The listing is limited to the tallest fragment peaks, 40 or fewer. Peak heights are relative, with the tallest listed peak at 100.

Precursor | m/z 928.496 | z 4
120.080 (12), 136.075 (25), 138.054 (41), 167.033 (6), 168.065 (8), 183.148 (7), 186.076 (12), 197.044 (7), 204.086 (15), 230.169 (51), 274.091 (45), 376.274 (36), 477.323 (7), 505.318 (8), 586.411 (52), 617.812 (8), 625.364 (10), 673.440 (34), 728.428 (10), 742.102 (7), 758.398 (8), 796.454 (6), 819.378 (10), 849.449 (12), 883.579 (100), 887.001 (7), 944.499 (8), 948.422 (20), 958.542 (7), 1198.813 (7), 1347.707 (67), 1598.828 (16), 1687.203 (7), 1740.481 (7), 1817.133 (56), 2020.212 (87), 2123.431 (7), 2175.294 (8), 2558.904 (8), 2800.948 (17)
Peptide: (+229.16)-HK(+229.16)S(+79.97)DVEIPATVTAFSFEDDTVPLSPLK(+229.16)
Confidence in the match: 90%
Alternative assignments: n/a
Calculated mass: 3709.9464 Da
Matched intensity: 48%
Bond coverage: 8 of 26
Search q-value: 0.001
Taxon: Homo sapiens
Observed mass: 3709.955 Da
Stretches of unproven order: H1-E6, P8-A9, T10-A13, F14-V21, P22-L23, P25-L26
Assignments: F immonium (120.080), tag ion (230.169), y1 (376.274), y3 (586.411), b6^2 (617.812), b7-H3PO4^2 (625.364), y4 (673.440), b9^2 (758.398), b11-H2O^2 (849.449), y6 (883.579), b13^2 (944.499), b7 (1347.707), b10-H2O (1598.828)

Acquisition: The sample was obtained from Homo sapiens. Conditions of this sample: strain: hiPSC-derived retinal pigment epithelium (from IMR-90 fibroblast iPSCs); material: cells. Cleavage enzyme: trypsin. Acquisition was done on Q Exactive. Fragments with a clear isotope pattern were recalculated as singly charged ions.